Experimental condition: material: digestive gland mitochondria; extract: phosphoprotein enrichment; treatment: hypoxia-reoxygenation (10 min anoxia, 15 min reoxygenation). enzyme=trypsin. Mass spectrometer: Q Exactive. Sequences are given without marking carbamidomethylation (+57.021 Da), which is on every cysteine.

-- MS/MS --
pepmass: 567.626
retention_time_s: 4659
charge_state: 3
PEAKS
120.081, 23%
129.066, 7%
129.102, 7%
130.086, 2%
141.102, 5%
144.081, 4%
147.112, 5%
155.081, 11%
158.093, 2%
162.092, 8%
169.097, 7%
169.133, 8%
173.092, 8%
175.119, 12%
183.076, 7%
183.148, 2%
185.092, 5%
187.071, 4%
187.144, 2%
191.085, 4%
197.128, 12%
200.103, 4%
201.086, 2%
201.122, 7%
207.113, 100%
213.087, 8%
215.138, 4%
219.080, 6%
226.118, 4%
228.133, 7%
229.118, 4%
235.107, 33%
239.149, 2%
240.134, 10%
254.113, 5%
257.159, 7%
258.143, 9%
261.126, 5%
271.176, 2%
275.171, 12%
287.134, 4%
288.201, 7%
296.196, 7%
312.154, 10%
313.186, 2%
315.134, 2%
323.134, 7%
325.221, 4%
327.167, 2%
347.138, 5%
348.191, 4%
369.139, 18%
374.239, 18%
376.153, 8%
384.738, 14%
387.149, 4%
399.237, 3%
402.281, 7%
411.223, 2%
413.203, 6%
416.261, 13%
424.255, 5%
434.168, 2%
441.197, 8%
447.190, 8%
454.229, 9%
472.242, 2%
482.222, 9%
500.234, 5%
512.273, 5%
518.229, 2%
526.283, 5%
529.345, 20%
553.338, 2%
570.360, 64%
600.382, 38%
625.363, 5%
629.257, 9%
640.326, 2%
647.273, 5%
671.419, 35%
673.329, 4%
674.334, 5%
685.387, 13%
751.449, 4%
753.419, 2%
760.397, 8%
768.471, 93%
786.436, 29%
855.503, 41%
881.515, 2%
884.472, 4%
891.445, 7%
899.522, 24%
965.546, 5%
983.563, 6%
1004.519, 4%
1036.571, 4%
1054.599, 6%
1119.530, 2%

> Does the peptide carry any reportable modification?
Yes. Modification(s): oxidation on M6.

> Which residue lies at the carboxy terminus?
Arginine, symbol R.

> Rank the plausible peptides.
EAADIM(+15.99)AQSPAAIQLR, 99%

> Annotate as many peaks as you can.
mz,ion
175.119,y1
288.201,y2
416.261,y3
529.345,y4
600.382,y5
671.419,y6
768.471,y7
384.738,y7++
855.503,y8
983.563,y9
1054.599,y10
201.086,b2
387.149,b4
500.234,b5
647.273,b6
158.093,y1-NH3
271.176,y2-NH3
399.237,y3-NH3
751.449,y7-NH3
965.546,y9-H2O
183.076,b2-H2O
254.113,b3-H2O
369.139,b4-H2O
482.222,b5-H2O
629.257,b6-H2O
173.092,a2
472.242,a5
240.134,PAA internal
287.134,AQS internal
313.186,AIQ internal
327.167,SPAA internal
347.138,M(+15.99)AQ internal
376.153,DIM(+15.99) internal
434.168,M(+15.99)AQS internal
447.190,ADIM(+15.99) internal